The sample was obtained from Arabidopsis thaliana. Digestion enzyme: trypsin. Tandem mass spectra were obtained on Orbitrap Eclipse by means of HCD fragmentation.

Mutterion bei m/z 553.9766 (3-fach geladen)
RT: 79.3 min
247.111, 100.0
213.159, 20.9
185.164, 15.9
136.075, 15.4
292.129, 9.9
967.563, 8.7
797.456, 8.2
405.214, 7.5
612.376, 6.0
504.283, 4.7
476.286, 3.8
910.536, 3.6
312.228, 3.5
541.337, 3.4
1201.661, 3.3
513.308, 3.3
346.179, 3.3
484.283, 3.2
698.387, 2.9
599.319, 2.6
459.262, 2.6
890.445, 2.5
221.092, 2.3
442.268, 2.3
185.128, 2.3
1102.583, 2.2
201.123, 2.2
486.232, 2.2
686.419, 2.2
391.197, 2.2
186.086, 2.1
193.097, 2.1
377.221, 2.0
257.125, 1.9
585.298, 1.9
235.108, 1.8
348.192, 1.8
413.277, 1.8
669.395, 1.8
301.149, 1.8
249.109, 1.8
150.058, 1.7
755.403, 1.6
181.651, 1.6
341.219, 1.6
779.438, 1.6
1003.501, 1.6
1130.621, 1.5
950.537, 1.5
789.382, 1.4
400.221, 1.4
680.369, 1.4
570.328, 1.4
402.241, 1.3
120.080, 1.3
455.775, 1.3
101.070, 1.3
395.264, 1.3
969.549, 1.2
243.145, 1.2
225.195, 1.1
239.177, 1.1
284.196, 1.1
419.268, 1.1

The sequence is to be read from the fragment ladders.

Charge 3+ and m/z 553.9766 put the neutral mass of the precursor at 1658.908 Da.

y ladder, starting at 19.018 for water plus a proton, read from the C-terminus:
y1 150.058: +131.040 = M
y2 247.111: +97.053 = P
y3 346.179: +99.068 = V
y4 459.262: +113.083 = L/I
From the last y ion to the whole peptide (MH+): 1200.65 = unidentified residues

Series: b; read from: N-terminus; start: a proton (1.007):
b2 213.159: +212.152 = a gap that fits L/I + V (order open)
b3 312.228: +99.069 = V
b4 413.277: +101.049 = T
b 541.337: +128.060 = a gap that fits Q, or A + G (order open)
b 612.376: +71.039 = A
b 669.395: +57.019 = G
b 797.456: +128.061 = Q
b 910.536: +113.080 = L/I
b 967.563: +57.027 = G
b 1130.621: +163.058 = Y
b 1201.661: +71.040 = A

Sequence with mass gaps: <gap 212.152>VT<gap 128.060>AGQLGYALVPM. L = Leu or Ile.

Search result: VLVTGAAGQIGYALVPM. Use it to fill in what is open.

212.152 Da is VL, whose residues add up to 212.152.
128.060 Da is GA, whose residues add up to 128.059.
Calculated mass 1658.907 Da; observed 1658.908 Da.

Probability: 99%
Fragment matches:
| m/z | ion |
|---|---|
| 101.070 | immonium Q |
| 136.075 | immonium Y |
| 150.058 | y1 |
| 185.128 | int. AL |
| 185.164 | a2 |
| 186.086 | int. GQ |
| 193.097 | int. GY-CO |
| 201.123 | int. VT |
| 213.159 | b2 |
| 221.092 | int. GY |
| 235.108 | int. YA |
| 247.111 | y2 |
| 257.125 | int. AGQ |
| 284.196 | int. ALV |
| 292.129 | int. GYA |
| 301.149 | int. TGAA |
| 312.228 | b3 |
| 346.179 | y3 |
| 348.192 | int. YAL |
| 395.264 | b4-H2O |
| 405.214 | int. IGYA |
| 413.277 | b4 |
| 459.262 | y4 |
| 541.337 | b6 |
| 612.376 | b7 |
| 669.395 | b8 |
| 779.438 | b9-H2O |
| 797.456 | b9 |
| 910.536 | b10 |
| 950.537 | b11-NH3 |
| 967.563 | b11 |
| 1130.621 | b12 |
| 1201.661 | b13 |